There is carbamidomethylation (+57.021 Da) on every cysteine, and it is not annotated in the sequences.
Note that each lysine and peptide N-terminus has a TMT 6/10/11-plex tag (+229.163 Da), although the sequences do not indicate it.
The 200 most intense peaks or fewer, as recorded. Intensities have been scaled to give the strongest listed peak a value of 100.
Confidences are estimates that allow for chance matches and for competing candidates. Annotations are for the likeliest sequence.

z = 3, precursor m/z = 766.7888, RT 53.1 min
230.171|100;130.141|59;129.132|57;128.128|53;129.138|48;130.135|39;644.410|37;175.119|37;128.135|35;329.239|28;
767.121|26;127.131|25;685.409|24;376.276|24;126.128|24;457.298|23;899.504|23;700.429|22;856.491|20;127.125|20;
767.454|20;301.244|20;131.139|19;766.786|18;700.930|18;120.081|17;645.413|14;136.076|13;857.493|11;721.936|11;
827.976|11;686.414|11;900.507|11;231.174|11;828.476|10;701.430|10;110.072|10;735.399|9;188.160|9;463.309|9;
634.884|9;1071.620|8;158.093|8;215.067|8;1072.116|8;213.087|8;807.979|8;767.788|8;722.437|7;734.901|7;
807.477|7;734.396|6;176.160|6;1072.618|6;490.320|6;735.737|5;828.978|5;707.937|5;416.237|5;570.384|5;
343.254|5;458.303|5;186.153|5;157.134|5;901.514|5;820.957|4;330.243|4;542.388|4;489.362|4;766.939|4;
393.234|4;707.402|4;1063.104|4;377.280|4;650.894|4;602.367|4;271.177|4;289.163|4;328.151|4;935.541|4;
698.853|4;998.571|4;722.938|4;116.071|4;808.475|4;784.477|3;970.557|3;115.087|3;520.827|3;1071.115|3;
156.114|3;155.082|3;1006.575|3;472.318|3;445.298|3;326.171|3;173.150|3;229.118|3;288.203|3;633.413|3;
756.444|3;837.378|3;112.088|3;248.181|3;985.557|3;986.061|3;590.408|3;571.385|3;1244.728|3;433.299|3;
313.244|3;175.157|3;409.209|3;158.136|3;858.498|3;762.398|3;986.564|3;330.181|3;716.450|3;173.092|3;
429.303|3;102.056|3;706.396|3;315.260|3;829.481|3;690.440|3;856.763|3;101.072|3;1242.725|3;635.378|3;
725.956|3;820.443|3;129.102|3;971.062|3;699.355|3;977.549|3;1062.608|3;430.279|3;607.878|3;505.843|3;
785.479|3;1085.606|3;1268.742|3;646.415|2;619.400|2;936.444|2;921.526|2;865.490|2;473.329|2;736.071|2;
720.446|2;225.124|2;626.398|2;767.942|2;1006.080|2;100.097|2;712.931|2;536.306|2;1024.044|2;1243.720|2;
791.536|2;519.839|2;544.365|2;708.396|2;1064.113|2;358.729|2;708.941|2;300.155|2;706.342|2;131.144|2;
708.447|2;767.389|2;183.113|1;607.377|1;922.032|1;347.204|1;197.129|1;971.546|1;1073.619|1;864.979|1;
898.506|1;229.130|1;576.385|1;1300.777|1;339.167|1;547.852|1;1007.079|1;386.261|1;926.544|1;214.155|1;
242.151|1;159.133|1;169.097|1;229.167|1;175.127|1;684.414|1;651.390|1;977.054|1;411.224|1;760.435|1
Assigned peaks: 101.072 immonium Q, 112.088 immonium R-17, 126.128 reporter ion, 127.125 reporter ion, 127.131 reporter ion, 128.128 reporter ion, 128.135 reporter ion, 129.132 reporter ion, 129.138 reporter ion, 130.135 reporter ion, 130.141 reporter ion, 131.139 reporter ion, 131.144 reporter ion, 155.082 internal TA-18, 158.093 y1-17, 173.092 internal TA, 175.119 y1, 213.087 internal PD, 214.155 internal QI-28, 229.118 internal ID, 230.171 intact tag, 231.174 intact tag isotope, 242.151 internal QI, 271.177 y2-17, 288.203 y2, 301.244 a1, 326.171 internal PDL, 329.239 b1, 330.243 b1 isotope, 429.303 a2, 430.279 y4, 445.298 internal SK, 457.298 b2, 458.303 b2 isotope, 542.388 a3, 544.365 internal VSK, 570.384 b3, 571.385 b3 isotope, 607.377 y9(2+), 626.398 y6-18, 644.410 y6, 645.413 y6 isotope, 646.415 y6 2nd isotope, 650.894 y10(2+), 651.390 y10(2+) isotope, 685.409 b4, 686.414 b4 isotope, 700.429 y11(2+), 700.930 y11(2+) isotope, 701.430 y11(2+) 2nd isotope, 712.931 b9-18(2+), 721.936 b9(2+), 722.437 b9(2+) isotope, 722.938 b9(2+) 2nd isotope, 766.786 p(3+), 767.121 p(3+) isotope, 767.454 p(3+) 2nd isotope, 767.788 p(3+) 3rd isotope, 784.477 b5, 785.479 b5 isotope, 807.477 y13(2+), 807.979 y13(2+) isotope, 808.475 y13(2+) 2nd isotope, 827.976 b11(2+), 828.476 b11(2+) isotope, 828.978 b11(2+) 2nd isotope, 829.481 b11(2+) 3rd isotope, 856.491 y8, 857.493 y8 isotope, 858.498 y8 2nd isotope, 899.504 b6, 900.507 b6 isotope, 901.514 b6 2nd isotope, 921.526 y15(2+), 922.032 y15(2+) isotope, 970.557 b14(2+), 971.062 b14(2+) isotope, 977.054 y16-17(2+), 977.549 y16-17(2+) isotope, 985.557 y16(2+), 986.061 y16(2+) isotope, 986.564 y16(2+) 2nd isotope, 998.571 b7, 1006.080 b15(2+), 1006.575 b15(2+) isotope, 1007.079 b15(2+) 2nd isotope, 1085.606 b8, 1300.777 y10
Best match: VQIDVDVSKPDLTAALR - almost certain, 99%
Modified residues: only the fixed ones
Elemental formula: C96[13C]8H178N24[15N]2O31
Calculated monoisotopic mass: 2297.3360 Da
Matched intensity: 72%
Precursor neutral mass: 2297.345 Da
Peptide ends: one end was not made by the enzyme
Order taken from the database: P10-D11, L12-T13

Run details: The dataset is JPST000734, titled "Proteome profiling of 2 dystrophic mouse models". The sample is from Mus musculus. The peptides come from proteins digested with trypsin. MS instrument: Q Exactive | fragmentation: HCD.